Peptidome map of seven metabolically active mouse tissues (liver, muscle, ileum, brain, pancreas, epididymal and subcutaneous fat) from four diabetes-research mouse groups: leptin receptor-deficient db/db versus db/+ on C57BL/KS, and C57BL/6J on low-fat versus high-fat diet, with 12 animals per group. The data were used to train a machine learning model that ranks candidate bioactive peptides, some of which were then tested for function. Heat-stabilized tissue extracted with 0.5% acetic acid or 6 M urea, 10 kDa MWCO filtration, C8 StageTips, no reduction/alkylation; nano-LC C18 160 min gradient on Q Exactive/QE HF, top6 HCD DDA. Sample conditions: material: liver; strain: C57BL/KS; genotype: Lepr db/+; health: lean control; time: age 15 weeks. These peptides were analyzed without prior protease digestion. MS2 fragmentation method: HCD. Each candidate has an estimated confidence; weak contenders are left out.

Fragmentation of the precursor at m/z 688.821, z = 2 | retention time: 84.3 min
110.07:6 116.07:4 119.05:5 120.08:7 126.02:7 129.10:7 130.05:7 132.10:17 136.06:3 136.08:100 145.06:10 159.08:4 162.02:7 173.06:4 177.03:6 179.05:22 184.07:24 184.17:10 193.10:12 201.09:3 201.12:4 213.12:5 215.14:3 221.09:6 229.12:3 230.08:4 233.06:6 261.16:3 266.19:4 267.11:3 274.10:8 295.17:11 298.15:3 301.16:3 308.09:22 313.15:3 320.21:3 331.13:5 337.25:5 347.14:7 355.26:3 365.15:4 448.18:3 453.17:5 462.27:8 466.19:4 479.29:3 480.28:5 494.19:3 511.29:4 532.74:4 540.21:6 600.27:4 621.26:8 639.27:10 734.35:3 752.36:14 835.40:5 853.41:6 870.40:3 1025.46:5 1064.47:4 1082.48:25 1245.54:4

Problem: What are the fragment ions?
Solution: 132.10 y1 +I | 295.17 y2 +Y | 453.17 b4 | 540.21 b5 +S | 639.27 b6 +V | 752.36 b7 +L | 853.41 b8 +T | 1025.46 b10 +GD | 1082.48 b11 +G | 1245.54 b12 +Y | 621.26 b6-H2O | 734.35 b7-H2O | 835.40 b8-H2O | 1064.47 b11-H2O | 532.74 b11-H2O^2+ | 159.08 a2 | 145.06 int(GD-CO) | 173.06 int(GD) | 193.10 int(GY-CO) | 215.14 int(LT) | 221.09 int(GY) | 230.08 int(GDG) | 267.11 int(EH) | 274.10 int(TGD) | 331.13 int(TGDG) | 110.07 imm H | 136.08 imm Y

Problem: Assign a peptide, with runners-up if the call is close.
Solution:
1. GEEHSVLTGDGYI - 99%

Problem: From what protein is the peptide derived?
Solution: Lysosomal acid lipase/cholesteryl ester hydrolase (Lipa, Q9Z0M5), residues 46 to 58.

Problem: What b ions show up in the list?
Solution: b4, b5, b6, b7, b8, b10, b11 and b12.